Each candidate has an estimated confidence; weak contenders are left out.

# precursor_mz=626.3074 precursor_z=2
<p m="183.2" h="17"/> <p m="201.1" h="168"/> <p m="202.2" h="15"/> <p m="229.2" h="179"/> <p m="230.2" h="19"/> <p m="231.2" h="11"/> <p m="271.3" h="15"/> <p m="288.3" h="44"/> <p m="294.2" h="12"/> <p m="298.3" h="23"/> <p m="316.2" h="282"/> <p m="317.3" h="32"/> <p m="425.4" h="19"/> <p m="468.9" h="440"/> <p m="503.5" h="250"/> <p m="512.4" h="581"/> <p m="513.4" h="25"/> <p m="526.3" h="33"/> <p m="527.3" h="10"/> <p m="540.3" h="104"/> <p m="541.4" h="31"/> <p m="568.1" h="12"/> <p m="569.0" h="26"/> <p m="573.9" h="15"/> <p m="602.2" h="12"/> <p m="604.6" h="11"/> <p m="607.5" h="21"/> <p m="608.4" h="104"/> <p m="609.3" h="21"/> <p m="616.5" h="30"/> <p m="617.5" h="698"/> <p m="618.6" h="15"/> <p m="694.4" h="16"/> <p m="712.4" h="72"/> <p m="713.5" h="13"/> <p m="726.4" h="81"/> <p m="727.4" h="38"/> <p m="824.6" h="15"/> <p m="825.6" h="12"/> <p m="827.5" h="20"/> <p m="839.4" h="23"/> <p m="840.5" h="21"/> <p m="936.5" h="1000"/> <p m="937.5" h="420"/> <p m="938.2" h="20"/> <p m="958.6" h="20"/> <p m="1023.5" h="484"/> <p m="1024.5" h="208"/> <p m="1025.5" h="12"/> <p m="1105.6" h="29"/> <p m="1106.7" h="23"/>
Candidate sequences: {"DLSPLWDMFK": 0.99}
Modified residues: none; Precursor mass error: -0.2 ppm; Backbone bonds with an ion: 8 of 9; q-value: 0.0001; Measured neutral mass: 1250.600 Da; Stretches of unproven order: D7-M8
Ions assigned: a2 = 201.1, b2 = 229.2, a3 = 288.3, y2 = 294.2, b3-H2O = 298.3, b3 = 316.2, y7 2+ = 468.9, y8-H2O 2+ = 503.5, y8 2+ = 512.4, b5 = 526.3, b5 isotope = 527.3, y4 = 540.3, y4 isotope = 541.4, y9 2+ = 569.0, prec-H2O 2+ = 617.5, b6 = 712.4, b6 isotope = 713.5, y5 = 726.4, y5 isotope = 727.4, y6 = 839.4, y7 = 936.5, y7 isotope = 937.5, y8 = 1023.5, y8 isotope = 1024.5, b9 = 1105.6, b9 isotope = 1106.7

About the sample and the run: Proteins were subjected to digestion with trypsin. Fragment tolerance: 0.5 m/z.